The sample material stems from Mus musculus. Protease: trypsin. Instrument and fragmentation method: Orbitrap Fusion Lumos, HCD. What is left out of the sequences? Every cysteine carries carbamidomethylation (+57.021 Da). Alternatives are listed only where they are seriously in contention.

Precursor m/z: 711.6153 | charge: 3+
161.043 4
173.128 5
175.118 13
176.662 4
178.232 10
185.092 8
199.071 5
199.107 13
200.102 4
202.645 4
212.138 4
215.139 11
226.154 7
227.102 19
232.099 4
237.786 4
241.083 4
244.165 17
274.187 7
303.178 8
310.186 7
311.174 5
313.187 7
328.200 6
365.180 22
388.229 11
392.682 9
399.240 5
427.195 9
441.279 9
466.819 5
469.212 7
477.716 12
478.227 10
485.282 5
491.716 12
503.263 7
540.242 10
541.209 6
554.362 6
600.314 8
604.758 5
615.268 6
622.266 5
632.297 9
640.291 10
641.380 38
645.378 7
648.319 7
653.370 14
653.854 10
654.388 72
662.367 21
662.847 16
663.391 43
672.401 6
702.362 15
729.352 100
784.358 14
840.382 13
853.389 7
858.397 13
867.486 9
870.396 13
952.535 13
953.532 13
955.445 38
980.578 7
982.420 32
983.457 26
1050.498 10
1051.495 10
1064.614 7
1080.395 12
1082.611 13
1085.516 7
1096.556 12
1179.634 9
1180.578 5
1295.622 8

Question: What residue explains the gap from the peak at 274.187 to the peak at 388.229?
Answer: The two peaks differ by 114.042; this matches asparagine (N), residue mass 114.043.

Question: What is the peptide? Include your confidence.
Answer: RKAEDS(ph)DS(ph)EPEPEDNVR
Match probability: 90%

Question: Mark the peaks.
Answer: [(175.118, "y1"), (274.187, "y2"), (365.180, "y6++"), (388.229, "y3"), (392.682, "b7-H3PO4++"), (478.227, "y8++"), (485.282, "b4"), (600.314, "b5"), (615.268, "y5-NH3"), (632.297, "y5"), (729.352, "y6"), (784.358, "b7-H3PO4"), (840.382, "y7-H2O"), (858.397, "y7"), (955.445, "y8"), (1080.395, "b9-H3PO4")]

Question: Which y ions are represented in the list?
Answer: y1, y2, y3, y5, y6, y7 and y8.

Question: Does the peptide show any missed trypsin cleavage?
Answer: 2; cleavage was missed after R1 and K2.

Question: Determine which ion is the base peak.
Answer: That peak, m/z 729.352, is y6: the last 6 residues (PEDNVR), charge 1+.